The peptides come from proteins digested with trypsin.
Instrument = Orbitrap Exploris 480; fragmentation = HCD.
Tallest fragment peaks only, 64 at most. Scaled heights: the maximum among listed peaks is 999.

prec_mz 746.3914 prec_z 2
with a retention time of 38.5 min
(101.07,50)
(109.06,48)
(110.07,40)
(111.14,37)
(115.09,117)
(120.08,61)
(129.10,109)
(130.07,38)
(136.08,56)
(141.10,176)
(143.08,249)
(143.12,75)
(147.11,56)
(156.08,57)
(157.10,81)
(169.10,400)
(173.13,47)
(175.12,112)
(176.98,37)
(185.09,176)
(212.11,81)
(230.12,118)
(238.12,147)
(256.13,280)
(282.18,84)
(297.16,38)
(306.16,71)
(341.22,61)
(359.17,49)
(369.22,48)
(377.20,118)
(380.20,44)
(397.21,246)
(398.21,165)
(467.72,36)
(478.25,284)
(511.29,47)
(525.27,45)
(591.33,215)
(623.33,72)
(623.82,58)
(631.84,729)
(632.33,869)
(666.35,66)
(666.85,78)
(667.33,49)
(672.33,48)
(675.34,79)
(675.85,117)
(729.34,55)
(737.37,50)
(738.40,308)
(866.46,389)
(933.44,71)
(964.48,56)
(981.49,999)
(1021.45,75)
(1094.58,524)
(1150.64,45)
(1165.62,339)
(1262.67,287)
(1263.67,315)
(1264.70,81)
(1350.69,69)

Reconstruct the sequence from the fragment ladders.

Precursor record: m/z 746.3914 | charge 2+ | neutral mass 1490.768 Da.

y series, C-terminal residue first, counted from water plus a proton (19.018):
y1 175.12: +156.10 = R
y2 306.16: +131.04 = M
y3 377.20: +71.04 = A
y4 478.25: +101.05 = T
y5 591.33: +113.08 = L/I
y6 738.40: +147.07 = F
y7 866.46: +128.06 = Q
y8 981.49: +115.03 = D
y9 1094.58: +113.09 = L/I
y10 1165.62: +71.04 = A
y11 1262.67: +97.05 = P
From the last y ion to the whole peptide (MH+): 229.11 = maybe Q + T; order not shown

Starting from a proton (1.007), the b series reads from the N-terminus:
b2 143.08: +142.07 = tentatively A + A
b3 230.12: +87.04 = S
b5 398.21: +168.09 = maybe A + P; order not shown
b6 511.29: +113.08 = L/I

Combined: (142.07 Da)SPALDQFLTAMR. These steps give only the mass of each gap. Leu and Ile weigh the same, so both are written L.

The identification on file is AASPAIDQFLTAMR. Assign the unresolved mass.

142.07 = AA (calculated 142.074)
Its calculated mass is 1490.755 Da, and the precursor gives 1490.768.

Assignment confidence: 99%
Peak labels:
| m/z | ion |
|---|---|
| 175.12 | y1 |
| 306.16 | y2 |
| 377.20 | y3 |
| 478.25 | y4 |
| 591.33 | y5 |
| 738.40 | y6 |
| 866.46 | y7 |
| 981.49 | y8 |
| 1094.58 | y9 |
| 1165.62 | y10 |
| 1262.67 | y11 |
| 631.84 | y11 2+ |
| 675.34 | y12 2+ |
| 143.08 | b2 |
| 230.12 | b3 |
| 398.21 | b5 |
| 511.29 | b6 |
| 623.33 | y11-NH3 2+ |
| 666.35 | y12-H2O 2+ |
| 666.85 | y12-NH3 2+ |
| 212.11 | b3-H2O |
| 380.20 | b5-H2O |
| 115.09 | a2 |
| 737.37 | precursor-H2O 2+ |
| 141.10 | int PA-CO |
| 157.10 | int SP-CO |
| 169.10 | int PA |
| 185.09 | int SP |
| 238.12 | int ASP-H2O |
| 256.13 | int ASP |
| 282.18 | int PAI |
| 369.22 | int SPAI |
| 397.21 | int PAID |
| 525.27 | int PAIDQ |
| 101.07 | imm(Q) |
| 120.08 | imm(F) |
| 632.33 | y11 2+ iso1 |
| 675.85 | y12 2+ iso1 |
| 1263.67 | y11 iso1 |